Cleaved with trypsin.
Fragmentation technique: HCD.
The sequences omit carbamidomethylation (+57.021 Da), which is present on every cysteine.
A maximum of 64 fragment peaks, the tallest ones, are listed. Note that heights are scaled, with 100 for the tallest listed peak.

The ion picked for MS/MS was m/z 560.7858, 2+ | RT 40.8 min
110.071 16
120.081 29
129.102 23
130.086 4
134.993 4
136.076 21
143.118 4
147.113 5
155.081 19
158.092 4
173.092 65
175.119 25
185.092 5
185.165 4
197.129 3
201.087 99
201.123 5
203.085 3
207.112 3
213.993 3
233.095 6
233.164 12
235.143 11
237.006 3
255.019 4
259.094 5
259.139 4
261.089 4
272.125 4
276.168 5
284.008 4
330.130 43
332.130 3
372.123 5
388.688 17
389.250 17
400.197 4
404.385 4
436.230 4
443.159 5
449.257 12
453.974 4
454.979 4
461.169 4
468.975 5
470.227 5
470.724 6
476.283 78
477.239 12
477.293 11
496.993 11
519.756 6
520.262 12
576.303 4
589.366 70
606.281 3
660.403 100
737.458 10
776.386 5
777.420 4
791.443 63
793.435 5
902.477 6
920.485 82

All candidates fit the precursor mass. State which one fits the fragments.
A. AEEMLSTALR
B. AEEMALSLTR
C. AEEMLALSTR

Answer: B
Tally of matched b and y ions: 7 for A, 11 for B and 9 for C.

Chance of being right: 0.99
Fragment matches:
m/z 175.119: y1
m/z 276.168: y2
m/z 389.250: y3
m/z 476.283: y4
m/z 589.366: y5
m/z 660.403: y6
m/z 791.443: y7
m/z 920.485: y8
m/z 201.087: b2
m/z 330.130: b3
m/z 461.169: b4
m/z 158.092: y1-NH3
m/z 259.139: y2-NH3
m/z 902.477: y8-H2O
m/z 443.159: b4-H2O
m/z 173.092: a2
m/z 201.123: int. LS
m/z 203.085: int. MA
m/z 233.095: int. EM-CO
m/z 259.094: int. EE
m/z 261.089: int. EM
m/z 332.130: int. EMA